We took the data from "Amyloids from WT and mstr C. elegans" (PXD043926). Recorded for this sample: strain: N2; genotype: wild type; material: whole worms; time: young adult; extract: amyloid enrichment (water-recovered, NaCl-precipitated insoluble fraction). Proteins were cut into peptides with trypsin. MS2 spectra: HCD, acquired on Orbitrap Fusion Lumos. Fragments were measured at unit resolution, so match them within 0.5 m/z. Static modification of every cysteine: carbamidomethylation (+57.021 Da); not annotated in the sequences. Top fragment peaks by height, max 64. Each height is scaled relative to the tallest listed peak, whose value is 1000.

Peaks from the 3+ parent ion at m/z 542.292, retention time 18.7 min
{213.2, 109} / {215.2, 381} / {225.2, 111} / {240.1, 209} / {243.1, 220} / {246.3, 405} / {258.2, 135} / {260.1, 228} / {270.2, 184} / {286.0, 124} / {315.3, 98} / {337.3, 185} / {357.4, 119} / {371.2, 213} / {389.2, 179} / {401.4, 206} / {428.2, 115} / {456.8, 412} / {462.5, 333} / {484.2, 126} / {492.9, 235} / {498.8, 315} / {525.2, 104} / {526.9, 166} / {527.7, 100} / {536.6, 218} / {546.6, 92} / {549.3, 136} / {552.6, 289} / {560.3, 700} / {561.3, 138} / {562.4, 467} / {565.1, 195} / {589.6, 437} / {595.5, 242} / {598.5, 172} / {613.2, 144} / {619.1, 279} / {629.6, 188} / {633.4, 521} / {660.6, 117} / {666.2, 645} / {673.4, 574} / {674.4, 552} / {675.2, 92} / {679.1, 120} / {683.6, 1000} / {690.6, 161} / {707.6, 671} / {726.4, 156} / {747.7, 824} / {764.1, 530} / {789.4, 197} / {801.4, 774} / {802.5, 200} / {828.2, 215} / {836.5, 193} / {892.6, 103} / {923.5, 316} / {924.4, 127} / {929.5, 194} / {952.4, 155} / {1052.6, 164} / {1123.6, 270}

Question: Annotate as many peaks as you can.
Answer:
246.3  y2
560.3  y5
673.4  y6
337.3  y6 2+
836.5  y7
923.5  y8
462.5  y8 2+
1052.6  y9
526.9  y9 2+
1123.6  y10
562.4  y10 2+
619.1  y11 2+
683.6  y12 2+
747.7  y13 2+
498.8  y13 3+
260.1  b2
389.2  b3
789.4  b7
952.4  b8
690.6  b12 2+
243.1  b2-NH3
371.2  b3-H2O
484.2  b4-H2O
536.6  precursor-H2O 3+
561.3  y5 isotope
924.4  y8 isotope

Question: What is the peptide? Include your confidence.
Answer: MKEIAESYLGKEVK, 0.99

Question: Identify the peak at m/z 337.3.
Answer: m/z 337.3 is y6 2+: the last 6 residues (LGKEVK), charge 2+.

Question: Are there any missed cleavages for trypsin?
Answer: The sequence shows 2: after K2 and K11.

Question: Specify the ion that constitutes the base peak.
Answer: The peak at m/z 683.6 belongs to y12 2+, i.e. the last 12 residues (EIAESYLGKEVK), charge 2+.